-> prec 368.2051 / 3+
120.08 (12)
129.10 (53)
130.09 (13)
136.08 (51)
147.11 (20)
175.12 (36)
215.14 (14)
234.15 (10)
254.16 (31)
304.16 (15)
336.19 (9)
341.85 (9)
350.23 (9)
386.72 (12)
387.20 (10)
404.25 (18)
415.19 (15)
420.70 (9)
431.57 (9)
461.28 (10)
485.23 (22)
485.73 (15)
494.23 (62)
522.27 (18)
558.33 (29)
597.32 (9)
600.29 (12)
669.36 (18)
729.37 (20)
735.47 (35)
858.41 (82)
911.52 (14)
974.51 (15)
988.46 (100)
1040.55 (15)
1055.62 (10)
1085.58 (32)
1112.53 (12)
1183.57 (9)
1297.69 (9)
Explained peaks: 147.11: y_1 +K, 234.15: y_2 +S, 404.25: y_4 +GL, 974.51: y_8, 600.29: b_4, 129.10: y_1-H2O, 130.09: y_1-NH3, 136.08: imm. Y
Plausible peptides: {"KYH(cam)NVGLSK": "55%", "K(cam)YHNVGLSK": "15%", "none of these": "30%"}
These differ only in where the modification sits.
Precursor neutral mass: 1101.593 Da

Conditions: The sample comes from Homo sapiens. For digestion, trypsin was used. MS instrument: Orbitrap Exploris 480. Charge deconvolution was applied to those fragments whose charge was readable.